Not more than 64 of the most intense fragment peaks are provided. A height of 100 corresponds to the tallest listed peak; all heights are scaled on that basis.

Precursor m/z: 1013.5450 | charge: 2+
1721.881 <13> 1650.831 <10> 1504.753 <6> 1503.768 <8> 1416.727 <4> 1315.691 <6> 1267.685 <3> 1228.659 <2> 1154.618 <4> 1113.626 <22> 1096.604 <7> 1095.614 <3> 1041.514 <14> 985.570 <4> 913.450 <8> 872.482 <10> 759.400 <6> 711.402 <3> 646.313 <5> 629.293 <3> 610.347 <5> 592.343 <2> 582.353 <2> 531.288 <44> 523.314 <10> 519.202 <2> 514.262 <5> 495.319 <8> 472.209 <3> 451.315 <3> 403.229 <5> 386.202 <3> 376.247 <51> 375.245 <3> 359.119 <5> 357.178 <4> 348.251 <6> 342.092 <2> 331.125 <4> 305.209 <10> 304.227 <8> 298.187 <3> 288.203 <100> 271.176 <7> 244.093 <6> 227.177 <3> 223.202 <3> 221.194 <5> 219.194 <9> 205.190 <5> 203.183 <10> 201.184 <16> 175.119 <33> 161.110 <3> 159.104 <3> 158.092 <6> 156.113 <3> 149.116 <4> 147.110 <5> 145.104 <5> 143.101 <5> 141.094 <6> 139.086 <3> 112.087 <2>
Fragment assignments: 112.087 [imm(R-NH3)], 158.092 [y1-NH3], 175.119 [y1], 227.177 [int(IL)], 244.093 [int(DQ)], 271.176 [y2-NH3], 288.203 [y2], 331.125 [int(SDQ)], 348.251 [a1], 357.178 [int(DQI)], 359.119 [int(DQD)], 376.247 [b1], 386.202 [y3-NH3], 403.229 [y3], 495.319 [a2], 514.262 [y4-NH3], 523.314 [b2], 531.288 [y4], 582.353 [a3], 592.343 [b3-H2O], 610.347 [b3], 629.293 [y5-NH3], 646.313 [y5], 711.402 [b4], 759.400 [y6], 872.482 [y7], 913.450 [b6], 985.570 [y8], 1041.514 [b7], 1095.614 [y9-H2O], 1096.604 [y9-NH3], 1113.626 [y9], 1154.618 [b8], 1228.659 [y10], 1267.685 [b9], 1315.691 [y11], 1416.727 [y12], 1503.768 [y13], 1650.831 [y14], 1721.881 [b13-NH3]
Peptide call: [+304.2054]-AFSTSDQILIDQDLR [high, 99%]
Modifications: an iTRAQ 8-plex tag on the N-terminus | Molecular formula: C81[13C]7H144N23[15N]O30 | Error: +3.4 ppm | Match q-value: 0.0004 | Taxon: Phaeodactylum tricornutum | Measured neutral mass: 2025.075 Da | Order not fixed by the main ion series: none

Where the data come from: This one is from Phaeodactylum tricornutum. The sample: material: cells. Proteolysis was carried out with trypsin. Source instrument: LTQ Orbitrap Velos.